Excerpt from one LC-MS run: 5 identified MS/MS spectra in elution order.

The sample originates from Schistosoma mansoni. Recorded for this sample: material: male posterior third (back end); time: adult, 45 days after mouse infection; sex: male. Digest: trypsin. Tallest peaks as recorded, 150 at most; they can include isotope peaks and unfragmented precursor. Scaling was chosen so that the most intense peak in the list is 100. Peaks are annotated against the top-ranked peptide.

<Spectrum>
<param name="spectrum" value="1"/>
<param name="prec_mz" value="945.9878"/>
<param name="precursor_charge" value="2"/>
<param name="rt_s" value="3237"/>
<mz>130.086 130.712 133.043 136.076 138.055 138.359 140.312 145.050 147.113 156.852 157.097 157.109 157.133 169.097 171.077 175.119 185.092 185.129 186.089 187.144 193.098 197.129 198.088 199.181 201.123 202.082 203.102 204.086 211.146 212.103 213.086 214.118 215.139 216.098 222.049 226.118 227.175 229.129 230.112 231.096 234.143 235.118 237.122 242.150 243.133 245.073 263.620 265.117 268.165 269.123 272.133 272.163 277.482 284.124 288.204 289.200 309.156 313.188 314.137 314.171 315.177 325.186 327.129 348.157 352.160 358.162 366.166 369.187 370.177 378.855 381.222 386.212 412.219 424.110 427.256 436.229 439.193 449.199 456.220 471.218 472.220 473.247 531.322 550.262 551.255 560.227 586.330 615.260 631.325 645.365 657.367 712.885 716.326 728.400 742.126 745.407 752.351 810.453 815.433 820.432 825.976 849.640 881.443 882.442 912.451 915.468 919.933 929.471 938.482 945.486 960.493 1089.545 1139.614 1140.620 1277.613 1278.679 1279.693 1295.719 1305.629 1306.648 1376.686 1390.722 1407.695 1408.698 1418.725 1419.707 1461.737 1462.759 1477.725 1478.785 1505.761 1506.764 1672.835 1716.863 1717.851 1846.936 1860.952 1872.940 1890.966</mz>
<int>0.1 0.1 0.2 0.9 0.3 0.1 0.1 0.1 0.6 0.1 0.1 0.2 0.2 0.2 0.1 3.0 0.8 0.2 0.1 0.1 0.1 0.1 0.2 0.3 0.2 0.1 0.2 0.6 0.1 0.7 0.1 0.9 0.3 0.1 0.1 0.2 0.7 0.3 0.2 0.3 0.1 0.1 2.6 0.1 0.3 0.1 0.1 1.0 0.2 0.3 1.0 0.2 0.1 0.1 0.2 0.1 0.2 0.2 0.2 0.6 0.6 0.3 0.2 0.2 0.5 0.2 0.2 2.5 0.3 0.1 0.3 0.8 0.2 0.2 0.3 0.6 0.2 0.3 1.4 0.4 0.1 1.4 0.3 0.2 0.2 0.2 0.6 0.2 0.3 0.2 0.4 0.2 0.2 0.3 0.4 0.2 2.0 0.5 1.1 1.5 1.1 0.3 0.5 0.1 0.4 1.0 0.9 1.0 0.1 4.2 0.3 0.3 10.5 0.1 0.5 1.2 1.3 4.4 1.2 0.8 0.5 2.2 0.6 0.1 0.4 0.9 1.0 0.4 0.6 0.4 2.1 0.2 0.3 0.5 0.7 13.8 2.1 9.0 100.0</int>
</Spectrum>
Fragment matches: 175.12 y1, 386.21 y3, 473.25 y4, 586.33 y5, 657.37 y6, 728.40 y7, 815.43 y8, 929.47 y9, 1139.61 y11, 1295.72 y12, 712.89 y13^2, 265.12 b2, 366.17 b3, 752.35 b6, 1305.63 b12, 1418.73 b13, 1505.76 b14, 1716.86 b16, 157.11 y1-H2O, 272.13 y2-NH3, 369.19 y3-NH3, 456.22 y4-NH3, 912.45 y9-NH3, 1278.68 y12-NH3, 348.16 b3-H2O, 449.20 b4-H2O, 237.12 a2, 1390.72 a13, 1890.97 parent, 212.10 internal SAA-H2O, 230.11 internal SAA, 325.19 internal PIN, 412.22 internal PINS, 136.08 imm Y, 1140.62 y11 M+1, 1506.76 b14 M+1
Top hit: TYTTERPINSAAISPNR
Probability correct: 99%
PTMs: none | Calculated mass: 1889.9595 Da | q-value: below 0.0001 | Observed mass: 1889.961 Da | Order taken from the database: T1-Y2, P7-I8, P15-N16

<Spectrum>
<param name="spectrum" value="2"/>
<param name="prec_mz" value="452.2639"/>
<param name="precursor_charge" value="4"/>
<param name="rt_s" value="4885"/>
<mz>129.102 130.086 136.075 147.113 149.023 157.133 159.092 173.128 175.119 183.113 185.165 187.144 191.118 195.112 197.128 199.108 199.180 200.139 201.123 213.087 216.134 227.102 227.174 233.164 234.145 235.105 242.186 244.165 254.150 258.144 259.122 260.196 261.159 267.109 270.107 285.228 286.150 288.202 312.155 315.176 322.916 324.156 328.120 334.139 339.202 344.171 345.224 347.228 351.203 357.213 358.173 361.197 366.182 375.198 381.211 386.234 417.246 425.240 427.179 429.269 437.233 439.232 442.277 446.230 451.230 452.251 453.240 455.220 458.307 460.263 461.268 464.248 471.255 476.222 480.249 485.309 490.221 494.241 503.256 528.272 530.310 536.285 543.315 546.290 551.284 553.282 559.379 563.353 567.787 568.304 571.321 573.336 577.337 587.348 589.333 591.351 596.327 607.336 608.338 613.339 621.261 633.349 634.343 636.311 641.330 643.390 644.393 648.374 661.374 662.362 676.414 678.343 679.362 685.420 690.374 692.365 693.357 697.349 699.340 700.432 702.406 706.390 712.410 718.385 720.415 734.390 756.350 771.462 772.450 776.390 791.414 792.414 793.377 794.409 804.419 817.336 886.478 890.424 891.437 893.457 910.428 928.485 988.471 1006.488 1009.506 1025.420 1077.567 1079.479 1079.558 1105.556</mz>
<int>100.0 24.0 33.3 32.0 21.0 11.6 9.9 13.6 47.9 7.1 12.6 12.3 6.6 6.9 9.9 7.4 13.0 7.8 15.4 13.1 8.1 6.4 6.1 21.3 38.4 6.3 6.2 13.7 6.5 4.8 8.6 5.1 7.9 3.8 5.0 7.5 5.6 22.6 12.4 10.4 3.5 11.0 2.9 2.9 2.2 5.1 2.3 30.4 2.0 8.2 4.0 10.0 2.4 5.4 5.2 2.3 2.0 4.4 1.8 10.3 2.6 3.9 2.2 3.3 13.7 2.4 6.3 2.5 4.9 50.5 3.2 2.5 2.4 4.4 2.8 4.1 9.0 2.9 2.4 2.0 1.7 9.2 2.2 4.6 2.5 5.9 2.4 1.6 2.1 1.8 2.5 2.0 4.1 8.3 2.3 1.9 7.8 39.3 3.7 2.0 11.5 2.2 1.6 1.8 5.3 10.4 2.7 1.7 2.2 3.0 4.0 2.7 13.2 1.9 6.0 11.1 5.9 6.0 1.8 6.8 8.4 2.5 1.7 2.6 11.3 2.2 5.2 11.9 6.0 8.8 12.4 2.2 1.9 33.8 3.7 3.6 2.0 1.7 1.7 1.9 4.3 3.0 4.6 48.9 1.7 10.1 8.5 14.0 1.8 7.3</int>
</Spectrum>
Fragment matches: 147.11 y1, 234.15 y2, 347.23 y3, 559.38 y5, 771.46 y7, 386.23 y7^2, 242.19 b2, 129.10 y1-H2O, 130.09 y1-NH3, 216.13 y2-H2O
Top hit: LKPPELNKDPDVILSK
Probability correct: 90%
PTMs: none | Calculated mass: 1805.0299 Da | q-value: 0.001 | Observed mass: 1805.026 Da | Order taken from the database: L1-K2, P3-D9, P10-D11, V12-I13

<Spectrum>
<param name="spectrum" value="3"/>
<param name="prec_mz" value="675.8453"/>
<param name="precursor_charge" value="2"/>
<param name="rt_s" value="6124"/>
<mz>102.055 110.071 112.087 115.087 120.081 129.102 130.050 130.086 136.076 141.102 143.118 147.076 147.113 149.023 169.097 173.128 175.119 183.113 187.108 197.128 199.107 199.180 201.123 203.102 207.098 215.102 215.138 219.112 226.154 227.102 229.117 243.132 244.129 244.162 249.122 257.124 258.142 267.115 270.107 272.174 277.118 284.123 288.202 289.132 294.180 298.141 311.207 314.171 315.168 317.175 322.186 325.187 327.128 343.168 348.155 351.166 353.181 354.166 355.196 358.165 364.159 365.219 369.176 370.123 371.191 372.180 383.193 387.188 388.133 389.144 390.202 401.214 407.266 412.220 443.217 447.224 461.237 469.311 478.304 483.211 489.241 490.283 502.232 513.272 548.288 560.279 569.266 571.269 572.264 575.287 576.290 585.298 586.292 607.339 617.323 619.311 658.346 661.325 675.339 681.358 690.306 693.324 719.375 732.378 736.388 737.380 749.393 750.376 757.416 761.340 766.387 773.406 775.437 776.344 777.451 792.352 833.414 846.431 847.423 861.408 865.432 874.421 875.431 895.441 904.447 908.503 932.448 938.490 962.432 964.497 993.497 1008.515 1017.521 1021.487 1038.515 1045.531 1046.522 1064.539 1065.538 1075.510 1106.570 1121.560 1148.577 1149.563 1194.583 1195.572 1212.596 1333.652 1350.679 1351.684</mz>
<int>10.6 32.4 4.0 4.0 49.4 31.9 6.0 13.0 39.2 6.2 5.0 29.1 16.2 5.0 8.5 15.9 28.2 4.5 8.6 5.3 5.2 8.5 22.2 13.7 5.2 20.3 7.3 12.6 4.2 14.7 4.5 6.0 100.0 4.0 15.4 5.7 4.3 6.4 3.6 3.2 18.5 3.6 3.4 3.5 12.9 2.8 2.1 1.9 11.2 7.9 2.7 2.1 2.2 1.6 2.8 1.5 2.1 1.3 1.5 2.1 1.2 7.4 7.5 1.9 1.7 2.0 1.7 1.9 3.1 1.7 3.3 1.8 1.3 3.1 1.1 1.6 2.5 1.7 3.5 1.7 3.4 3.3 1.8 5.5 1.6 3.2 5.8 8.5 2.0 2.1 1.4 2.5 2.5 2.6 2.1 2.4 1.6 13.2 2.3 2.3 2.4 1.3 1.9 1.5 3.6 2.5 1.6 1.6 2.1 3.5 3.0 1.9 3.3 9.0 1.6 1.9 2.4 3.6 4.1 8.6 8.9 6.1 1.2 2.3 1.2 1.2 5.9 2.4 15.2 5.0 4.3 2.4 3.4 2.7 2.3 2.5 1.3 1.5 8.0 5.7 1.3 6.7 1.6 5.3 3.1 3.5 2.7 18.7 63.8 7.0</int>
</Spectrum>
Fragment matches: 175.12 y1, 490.28 y4, 766.39 y6, 895.44 y7, 1008.52 y8, 1194.58 y10, 343.17 b3, 585.30 b5, 861.41 b7, 932.45 b8, 1045.53 b9, 289.13 y2-NH3, 560.28 y9-H2O^2, 833.41 a7, 904.45 a8, 1350.68 parent, 102.06 imm E, 112.09 imm R-NH3, 120.08 imm F, 1351.68 parent M+1
Top hit: RGELEFEALMR
Probability correct: 90%
PTMs: none | Calculated mass: 1349.6762 Da | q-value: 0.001 | Observed mass: 1349.676 Da | Order taken from the database: G2-E3, F6-E7
Likely co-fragmented peptide: VDATVEEELAFK [z=2] - 147.11 y1, 215.10 b2, 294.18 y2, 365.22 y3, 387.19 b4, 478.30 y4, 736.39 y6, 865.43 y7, 964.50 y8, 1065.54 y9

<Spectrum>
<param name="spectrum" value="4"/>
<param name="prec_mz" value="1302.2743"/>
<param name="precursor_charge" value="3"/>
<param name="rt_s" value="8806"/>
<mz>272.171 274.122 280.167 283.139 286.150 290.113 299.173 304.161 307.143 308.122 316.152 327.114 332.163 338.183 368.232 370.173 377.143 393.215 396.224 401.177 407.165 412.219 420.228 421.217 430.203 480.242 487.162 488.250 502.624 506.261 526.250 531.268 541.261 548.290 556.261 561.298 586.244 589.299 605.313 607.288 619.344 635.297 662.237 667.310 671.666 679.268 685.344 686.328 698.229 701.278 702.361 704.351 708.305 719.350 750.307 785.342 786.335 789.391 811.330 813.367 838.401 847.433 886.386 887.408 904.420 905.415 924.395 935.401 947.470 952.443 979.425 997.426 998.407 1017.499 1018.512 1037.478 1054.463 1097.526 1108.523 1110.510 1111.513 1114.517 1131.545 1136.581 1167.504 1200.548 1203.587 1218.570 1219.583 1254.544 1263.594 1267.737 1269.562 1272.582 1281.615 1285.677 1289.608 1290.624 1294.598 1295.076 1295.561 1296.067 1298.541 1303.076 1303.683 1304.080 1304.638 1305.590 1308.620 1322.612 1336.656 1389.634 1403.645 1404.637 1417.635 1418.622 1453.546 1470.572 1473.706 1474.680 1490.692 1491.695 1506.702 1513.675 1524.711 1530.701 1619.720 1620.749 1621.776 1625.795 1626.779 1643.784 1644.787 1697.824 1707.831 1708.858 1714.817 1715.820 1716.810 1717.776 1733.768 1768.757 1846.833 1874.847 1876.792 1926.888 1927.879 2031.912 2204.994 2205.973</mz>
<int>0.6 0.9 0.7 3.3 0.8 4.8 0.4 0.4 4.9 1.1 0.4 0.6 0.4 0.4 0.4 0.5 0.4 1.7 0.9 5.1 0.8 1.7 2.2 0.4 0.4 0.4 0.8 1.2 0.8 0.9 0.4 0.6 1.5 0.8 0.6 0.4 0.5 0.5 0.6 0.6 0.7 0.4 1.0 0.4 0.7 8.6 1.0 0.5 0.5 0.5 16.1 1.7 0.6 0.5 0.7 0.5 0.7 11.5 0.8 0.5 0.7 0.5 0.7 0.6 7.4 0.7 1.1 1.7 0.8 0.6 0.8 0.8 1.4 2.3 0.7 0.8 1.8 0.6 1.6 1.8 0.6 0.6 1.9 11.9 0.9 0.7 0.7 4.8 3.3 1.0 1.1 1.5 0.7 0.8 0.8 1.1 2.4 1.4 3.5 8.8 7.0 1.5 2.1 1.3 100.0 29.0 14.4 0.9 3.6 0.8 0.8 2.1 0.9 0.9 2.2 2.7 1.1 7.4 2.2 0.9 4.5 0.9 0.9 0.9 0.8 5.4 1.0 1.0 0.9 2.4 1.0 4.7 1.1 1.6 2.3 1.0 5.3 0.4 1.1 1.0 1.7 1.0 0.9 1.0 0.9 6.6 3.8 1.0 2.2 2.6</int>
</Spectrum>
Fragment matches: 307.14 y2, 420.23 y3, 548.29 y4, 605.31 y5, 702.36 y6, 789.39 y7, 904.42 y8, 1017.50 y9, 1131.55 y10, 1218.57 y11, 1289.61 y12, 1403.65 y13, 1490.69 y14, 1619.72 y15, 1733.77 y16, 1846.83 y17, 308.12 b3, 1417.64 b13, 1530.70 b14, 1643.78 b15, 1714.82 b16, 1874.85 b17, 531.27 y4-NH3, 685.34 y6-NH3, 1114.52 y10-NH3, 1200.55 y11-H2O, 1272.58 y12-NH3, 290.11 b3-H2O, 589.30 b6-H2O, 1513.68 b14-NH3, 1625.80 b15-H2O, 1697.82 b16-NH3, 283.14 internal PGQ, 370.17 internal SPGQ, 396.22 internal PGQI, 412.22 internal PSIN, 541.26 internal PSINE, 1219.58 y11 M+1, 1404.64 y13 M+1, 1491.70 y14 M+1, 1644.79 b15 M+1, 1715.82 b16 M+1
Top hit: YSGLSVDTNDDHLLLAC[+57.0215]PSINESNASNIDSPGQIC[+57.0215]K
Probability correct: 99%
PTMs: carbamidomethylation on C17 and carbamidomethylation on C35 | Calculated mass: 3903.7891 Da | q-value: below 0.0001 | Observed mass: 3903.801 Da | Order taken from the database: Y1-G3, L4-L13, P18-S19, C35-K36

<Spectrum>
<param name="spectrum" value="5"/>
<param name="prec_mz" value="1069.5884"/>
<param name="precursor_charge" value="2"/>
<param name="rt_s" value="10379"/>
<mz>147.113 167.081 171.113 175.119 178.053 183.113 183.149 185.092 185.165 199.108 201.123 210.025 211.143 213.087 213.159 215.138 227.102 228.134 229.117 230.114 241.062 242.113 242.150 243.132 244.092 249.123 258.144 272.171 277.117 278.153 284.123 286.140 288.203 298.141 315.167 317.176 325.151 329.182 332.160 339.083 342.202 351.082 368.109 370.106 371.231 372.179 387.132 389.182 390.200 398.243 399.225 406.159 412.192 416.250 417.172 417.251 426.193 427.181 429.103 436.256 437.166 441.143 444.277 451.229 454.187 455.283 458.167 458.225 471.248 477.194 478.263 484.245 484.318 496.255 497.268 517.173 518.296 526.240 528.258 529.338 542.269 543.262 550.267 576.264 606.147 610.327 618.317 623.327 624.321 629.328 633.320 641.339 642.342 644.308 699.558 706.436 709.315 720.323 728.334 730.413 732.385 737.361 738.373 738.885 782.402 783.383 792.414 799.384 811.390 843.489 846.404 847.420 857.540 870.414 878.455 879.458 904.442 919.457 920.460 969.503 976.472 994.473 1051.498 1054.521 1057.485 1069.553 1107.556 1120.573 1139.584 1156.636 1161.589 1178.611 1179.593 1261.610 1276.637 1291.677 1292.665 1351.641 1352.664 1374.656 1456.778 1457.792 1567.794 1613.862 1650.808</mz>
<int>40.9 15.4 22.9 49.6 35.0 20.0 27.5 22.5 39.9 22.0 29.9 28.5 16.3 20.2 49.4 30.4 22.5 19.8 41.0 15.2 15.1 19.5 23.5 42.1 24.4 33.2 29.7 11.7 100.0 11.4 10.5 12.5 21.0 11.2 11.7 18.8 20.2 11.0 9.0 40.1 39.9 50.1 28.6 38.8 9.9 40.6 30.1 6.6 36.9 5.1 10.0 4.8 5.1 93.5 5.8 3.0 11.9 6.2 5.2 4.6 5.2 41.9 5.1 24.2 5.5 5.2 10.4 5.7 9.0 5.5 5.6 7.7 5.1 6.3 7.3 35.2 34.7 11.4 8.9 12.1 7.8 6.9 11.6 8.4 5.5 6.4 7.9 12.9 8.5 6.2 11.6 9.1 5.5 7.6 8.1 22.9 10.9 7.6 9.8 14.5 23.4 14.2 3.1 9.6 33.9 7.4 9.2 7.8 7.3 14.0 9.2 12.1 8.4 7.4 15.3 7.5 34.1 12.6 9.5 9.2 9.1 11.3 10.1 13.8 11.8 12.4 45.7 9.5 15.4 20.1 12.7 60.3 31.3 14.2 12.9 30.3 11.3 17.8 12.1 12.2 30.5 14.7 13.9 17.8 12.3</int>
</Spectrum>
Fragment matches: 147.11 y1, 416.25 y4, 529.34 y5, 730.41 y7, 843.49 y8, 1156.64 y11, 213.16 b2, 342.20 b3, 471.25 b4, 641.34 b6, 201.12 y2-NH3, 398.24 y4-H2O, 399.23 y4-NH3, 1139.58 y11-NH3, 623.33 b6-H2O, 185.17 a2, 417.25 y4 M+1, 642.34 b6 M+1
Top hit: VLEELGIDLNAQLSNLPTAK
Probability correct: 90%
PTMs: none | Calculated mass: 2137.1630 Da | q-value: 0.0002 | Observed mass: 2137.162 Da | Order taken from the database: V1-L2, L5-G6, I7-L9, N10-Q12, S14-N15, P17-A19